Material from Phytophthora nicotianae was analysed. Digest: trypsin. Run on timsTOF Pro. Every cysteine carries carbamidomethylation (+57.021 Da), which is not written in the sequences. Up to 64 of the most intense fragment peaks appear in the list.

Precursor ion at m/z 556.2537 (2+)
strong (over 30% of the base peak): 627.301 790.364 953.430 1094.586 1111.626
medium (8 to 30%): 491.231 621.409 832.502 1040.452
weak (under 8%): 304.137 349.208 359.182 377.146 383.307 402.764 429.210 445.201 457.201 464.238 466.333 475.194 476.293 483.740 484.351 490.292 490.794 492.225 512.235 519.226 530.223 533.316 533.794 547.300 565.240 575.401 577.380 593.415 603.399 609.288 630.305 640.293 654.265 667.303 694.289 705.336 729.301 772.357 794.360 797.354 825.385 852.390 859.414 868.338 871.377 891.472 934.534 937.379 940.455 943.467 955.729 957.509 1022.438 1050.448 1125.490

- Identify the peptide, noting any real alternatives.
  {"ASYYYDTTK": "99%"}

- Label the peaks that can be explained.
  349.21 y3 | 464.24 y4 | 609.29 y5-H2O | 627.30 y5 | 772.36 y6-H2O | 790.36 y6 | 953.43 y7 | 1022.44 y8-H2O | 1040.45 y8

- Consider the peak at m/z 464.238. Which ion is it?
  mz=464.238; ion=y4; description=the last 4 residues (DTTK), charge 1+

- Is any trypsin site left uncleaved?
  None present.